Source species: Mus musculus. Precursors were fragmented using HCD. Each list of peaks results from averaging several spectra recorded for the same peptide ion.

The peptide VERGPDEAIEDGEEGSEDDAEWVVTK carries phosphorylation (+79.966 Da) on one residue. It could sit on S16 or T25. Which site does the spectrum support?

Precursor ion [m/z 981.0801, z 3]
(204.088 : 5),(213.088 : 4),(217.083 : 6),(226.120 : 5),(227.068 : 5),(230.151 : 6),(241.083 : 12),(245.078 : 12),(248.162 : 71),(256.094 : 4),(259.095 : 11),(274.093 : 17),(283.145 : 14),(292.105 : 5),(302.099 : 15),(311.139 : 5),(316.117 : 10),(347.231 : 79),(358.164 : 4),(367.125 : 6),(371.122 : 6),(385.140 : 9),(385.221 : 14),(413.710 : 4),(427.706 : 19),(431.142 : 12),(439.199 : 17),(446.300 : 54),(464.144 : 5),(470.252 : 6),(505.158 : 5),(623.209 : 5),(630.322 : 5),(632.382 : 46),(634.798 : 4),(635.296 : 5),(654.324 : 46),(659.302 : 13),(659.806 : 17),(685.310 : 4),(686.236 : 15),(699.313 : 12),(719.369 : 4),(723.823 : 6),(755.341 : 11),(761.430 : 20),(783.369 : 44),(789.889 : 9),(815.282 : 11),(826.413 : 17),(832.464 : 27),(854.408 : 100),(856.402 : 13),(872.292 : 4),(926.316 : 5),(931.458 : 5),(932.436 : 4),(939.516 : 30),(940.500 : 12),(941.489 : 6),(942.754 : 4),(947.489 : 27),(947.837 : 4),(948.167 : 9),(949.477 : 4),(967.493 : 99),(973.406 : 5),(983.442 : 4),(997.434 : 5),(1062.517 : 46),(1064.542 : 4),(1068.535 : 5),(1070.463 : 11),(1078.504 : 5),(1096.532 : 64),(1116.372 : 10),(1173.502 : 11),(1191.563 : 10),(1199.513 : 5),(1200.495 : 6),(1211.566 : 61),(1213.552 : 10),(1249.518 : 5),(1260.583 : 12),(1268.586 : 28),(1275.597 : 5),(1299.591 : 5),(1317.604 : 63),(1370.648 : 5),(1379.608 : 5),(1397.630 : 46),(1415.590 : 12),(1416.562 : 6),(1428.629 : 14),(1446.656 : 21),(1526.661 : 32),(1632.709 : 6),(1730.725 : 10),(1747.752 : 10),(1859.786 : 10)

The ions y2 at 248.162, y3 at 347.231 and y4 at 446.300 fit S16 and not T25. The modification is assigned to S16: VERGPDEAIEDGEEGS(+79.97)EDDAEWVVTK.

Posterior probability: 0.99
Assigned peaks: int(PD) 213.088 | int(DE-CO) 217.083 | int(DE-H2O) 227.068 | y2-H2O 230.151 | int(EE-H2O) 241.083 | int(DE) 245.078 | y2 248.162 | int(EE) 259.095 | int(EDG) 302.099 | int(DEA) 316.117 | y3 347.231 | int(IED) 358.164 | b3 385.221 | b8 2+ 427.706 | int(EDGE) 431.142 | y4 446.300 | y5 632.382 | b12 2+ 634.798 | b12 2+ isotope 635.296 | b6 654.324 | y12-H3PO4 2+ 659.302 | y12-H3PO4 2+ isotope 659.806 | b13 2+ 699.313 | y13-H3PO4 2+ 723.823 | y6 761.430 | b7 783.369 | a8 826.413 | y7 832.464 | b8 854.408 | y8 947.489 | b9-H2O 949.477 | b9 967.493 | y9 1062.517 | a10 1068.535 | b10 1096.532 | y10 1191.563 | b11 1211.566 | y11-H3PO4 1260.583 | b12 1268.586 | y12-H3PO4 1317.604 | b13-H2O 1379.608 | b13 1397.630 | y12 1415.590 | y13-H3PO4 1446.656 | b14 1526.661 | y15-H3PO4 1632.709 | y16-H3PO4 1747.752